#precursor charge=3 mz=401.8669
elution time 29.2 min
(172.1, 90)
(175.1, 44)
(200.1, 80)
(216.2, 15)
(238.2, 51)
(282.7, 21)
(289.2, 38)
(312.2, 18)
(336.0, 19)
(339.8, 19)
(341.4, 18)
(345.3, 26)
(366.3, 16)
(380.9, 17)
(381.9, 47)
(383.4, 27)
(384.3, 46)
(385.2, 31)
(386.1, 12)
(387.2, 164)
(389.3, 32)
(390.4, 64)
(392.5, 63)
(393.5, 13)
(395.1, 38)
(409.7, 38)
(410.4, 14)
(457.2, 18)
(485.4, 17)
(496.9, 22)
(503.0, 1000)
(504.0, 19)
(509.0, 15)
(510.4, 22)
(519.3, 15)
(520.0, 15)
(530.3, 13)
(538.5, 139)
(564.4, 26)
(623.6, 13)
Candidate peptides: {"(cam)-AAWEVDSGRR": 0.85}
Modified residues: carbamidomethylation on the N-terminus
Molecular formula: C50H78N18O17
Monoisotopic mass: 1202.5792 Da
Precursor mass error: -0.3 ppm
Bond coverage: 6 of 9
From protein: Medium-chain specific acyl-CoA dehydrogenase, mitochondrial (Acadm, P45952)
Location: 340-349
Taxon: Mus musculus
Measured neutral mass: 1202.579 Da
Residues the ladder does not order: V5-D6, S7-R9
Assigned peaks:
(172.1, 90) <a2>
(175.1, 44) <y1>
(200.1, 80) <b2>
(216.2, 15) <?>
(238.2, 51) <y4^2+>
(282.7, 21) <?>
(289.2, 38) <?>
(312.2, 18) <?>
(336.0, 19) <?>
(339.8, 19) <?>
(341.4, 18) <?>
(345.3, 26) <y6^2+>
(366.3, 16) <?>
(380.9, 17) <?>
(381.9, 47) <?>
(383.4, 27) <?>
(384.3, 46) <?>
(385.2, 31) <?>
(386.1, 12) <?>
(387.2, 164) <?>
(389.3, 32) <?>
(390.4, 64) <?>
(392.5, 63) <?>
(393.5, 13) <?>
(395.1, 38) <?>
(409.7, 38) <y7^2+>
(410.4, 14) <?>
(457.2, 18) <?>
(485.4, 17) <?>
(496.9, 22) <?>
(503.0, 1000) <y8^2+>
(504.0, 19) <?>
(509.0, 15) <?>
(510.4, 22) <?>
(519.3, 15) <?>
(520.0, 15) <?>
(530.3, 13) <?>
(538.5, 139) <y9^2+>
(564.4, 26) <?>
(623.6, 13) <?>

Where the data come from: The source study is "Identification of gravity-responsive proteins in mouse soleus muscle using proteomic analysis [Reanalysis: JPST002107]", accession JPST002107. Sampled organism(s): Mus musculus. The peptides result from digestion with trypsin. Acquired on LTQ Orbitrap Elite with CID. MS2 resolution: low (0.5 m/z tolerance).